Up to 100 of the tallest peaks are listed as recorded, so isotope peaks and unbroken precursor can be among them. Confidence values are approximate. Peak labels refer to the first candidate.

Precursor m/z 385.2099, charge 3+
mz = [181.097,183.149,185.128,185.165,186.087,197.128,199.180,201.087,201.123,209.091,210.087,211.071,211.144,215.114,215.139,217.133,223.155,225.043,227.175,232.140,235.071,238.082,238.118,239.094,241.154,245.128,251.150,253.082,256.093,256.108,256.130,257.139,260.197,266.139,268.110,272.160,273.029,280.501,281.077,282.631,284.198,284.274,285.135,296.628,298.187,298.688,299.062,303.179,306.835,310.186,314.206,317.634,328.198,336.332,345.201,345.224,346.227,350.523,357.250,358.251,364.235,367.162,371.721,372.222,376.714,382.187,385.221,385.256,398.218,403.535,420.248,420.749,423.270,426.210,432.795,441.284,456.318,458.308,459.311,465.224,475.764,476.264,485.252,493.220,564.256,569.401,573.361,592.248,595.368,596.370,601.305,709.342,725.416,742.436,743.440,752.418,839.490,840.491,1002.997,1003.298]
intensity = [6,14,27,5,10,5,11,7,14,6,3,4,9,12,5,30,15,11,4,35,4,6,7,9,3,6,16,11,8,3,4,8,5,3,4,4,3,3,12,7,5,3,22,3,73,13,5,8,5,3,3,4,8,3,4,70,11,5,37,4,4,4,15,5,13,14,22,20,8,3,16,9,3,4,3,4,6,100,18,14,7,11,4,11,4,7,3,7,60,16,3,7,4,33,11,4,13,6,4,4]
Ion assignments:
186.087,b2
199.180,LL-CO internal
201.087,AE internal
215.114,y2-NH3
217.133,PF-CO internal
223.155,HL-CO internal
227.175,LL internal
232.140,y2
245.128,PF internal
251.150,HL internal
257.139,FH-CO internal
280.501,y7+++
284.198,LLG internal
285.135,FH internal
298.187,y5++
298.688,y5++ M+1
328.198,y3-NH3
345.224,y3
346.227,y3 M+1
364.235,HLL internal
371.721,y6++
372.222,y6++ M+1
382.187,PFH internal
398.218,FHL internal
420.248,y7++
420.749,y7++ M+1
441.284,y4-NH3
458.308,y4
459.311,y4 M+1
475.764,y8-H2O++
595.368,y5
596.370,y5 M+1
725.416,y6-NH3
742.436,y6
743.440,y6 M+1
839.490,y7
840.491,y7 M+1
Peptide candidates:
1. NAEPFHLLGR | firm, 99%
Modifications: none
Chemical formula: C52H80N16O14
Error: +3.4 ppm
Intensity explained: 61%
Bond coverage: 7 of 9
Protein match: TPR domain protein (CT1998, Q8KB00)
Position in protein: 567-576
Residues whose order the peaks leave open: N1-A2, G9-R10
Another precursor seems to contribute: SLLVPIK (2+, m/z 385.26): b2 201.123, y2 260.197, b3 314.206, y3 357.250, y4 456.318, y5 569.401

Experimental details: This sample is of Chlorobaculum tepidum TLS origin. Experimental condition: material: whole cell lysate; time: 40 hours post incubation. Protease: trypsin. The data were collected using HCD fragmentation.